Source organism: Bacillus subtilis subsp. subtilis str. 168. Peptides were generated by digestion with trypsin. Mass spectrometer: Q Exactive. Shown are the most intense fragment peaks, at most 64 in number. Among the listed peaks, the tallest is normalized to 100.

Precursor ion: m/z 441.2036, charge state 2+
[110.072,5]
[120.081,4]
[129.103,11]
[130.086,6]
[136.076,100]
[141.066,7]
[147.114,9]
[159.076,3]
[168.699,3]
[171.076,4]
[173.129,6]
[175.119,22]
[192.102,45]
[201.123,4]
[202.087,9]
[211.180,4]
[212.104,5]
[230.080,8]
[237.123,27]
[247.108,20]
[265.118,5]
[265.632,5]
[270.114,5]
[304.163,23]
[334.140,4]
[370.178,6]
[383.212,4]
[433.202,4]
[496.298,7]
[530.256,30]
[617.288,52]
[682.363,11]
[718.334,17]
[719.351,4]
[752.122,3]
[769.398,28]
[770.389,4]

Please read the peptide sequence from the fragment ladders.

The precursor, m/z 441.2036 with charge state 2+, has neutral mass 880.393 Da.

Here is the y series, read from the C-terminus and starting from water plus a proton (19.018):
y1 175.119: +156.101 = R
y2 304.163: +129.044 = E
y3 433.202: +129.039 = E
y4 530.256: +97.054 = P
y5 617.288: +87.032 = S
y6 718.334: +101.046 = T
MH+ minus the last y ion: 163.07 = Y

Assigned peptide YTSPEER, theoretical mass 880.393 Da.

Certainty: 99%
Fragment assignments:
136.076	Imm-Y
617.288	y5
530.256	y4
237.123	a2
304.163	y2
175.119	y1
247.108	b2-18
718.334	y6
265.118	b2
265.632	y4^2+
334.140	b3-18
433.202	y3